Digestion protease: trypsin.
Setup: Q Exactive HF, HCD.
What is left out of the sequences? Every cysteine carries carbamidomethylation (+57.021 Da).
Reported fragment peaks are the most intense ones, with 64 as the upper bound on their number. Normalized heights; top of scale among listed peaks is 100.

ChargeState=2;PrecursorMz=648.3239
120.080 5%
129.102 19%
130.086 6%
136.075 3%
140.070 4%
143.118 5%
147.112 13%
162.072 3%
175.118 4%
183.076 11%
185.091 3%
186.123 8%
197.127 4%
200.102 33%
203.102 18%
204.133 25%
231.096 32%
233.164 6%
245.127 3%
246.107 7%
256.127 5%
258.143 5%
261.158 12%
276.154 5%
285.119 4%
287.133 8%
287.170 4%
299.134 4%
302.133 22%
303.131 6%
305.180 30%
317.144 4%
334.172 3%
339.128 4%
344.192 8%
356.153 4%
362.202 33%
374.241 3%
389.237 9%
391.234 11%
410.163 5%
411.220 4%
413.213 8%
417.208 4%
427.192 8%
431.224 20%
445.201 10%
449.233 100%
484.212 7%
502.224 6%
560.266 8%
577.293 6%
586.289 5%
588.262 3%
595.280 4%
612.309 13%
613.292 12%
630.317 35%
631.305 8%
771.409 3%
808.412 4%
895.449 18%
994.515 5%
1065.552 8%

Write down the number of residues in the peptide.
12 residues.

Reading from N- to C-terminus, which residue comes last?
Lysine [K].

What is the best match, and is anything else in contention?
- TEAVSTTTNPFK | 99%

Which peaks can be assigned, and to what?
147.112 is y1; 391.234 is y3; 808.412 is y7; 895.449 is y8; 994.515 is y9; 1065.552 is y10; 231.096 is b2; 302.133 is b3; 129.102 is y1-18; 130.086 is y1-17; 203.102 is a2; 258.143 is internal-AVS; 299.134 is internal-TTN-18; 317.144 is internal-TTN; 120.080 is imm. F

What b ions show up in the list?
b2 and b3.

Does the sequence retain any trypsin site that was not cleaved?
It has none.

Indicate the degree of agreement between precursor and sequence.
The computed m/z is 648.3275; the error is therefore -5.6 ppm.

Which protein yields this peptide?
G2 and S phase-expressed protein 1 (Gtse1, Q8R080), residues 440 to 451.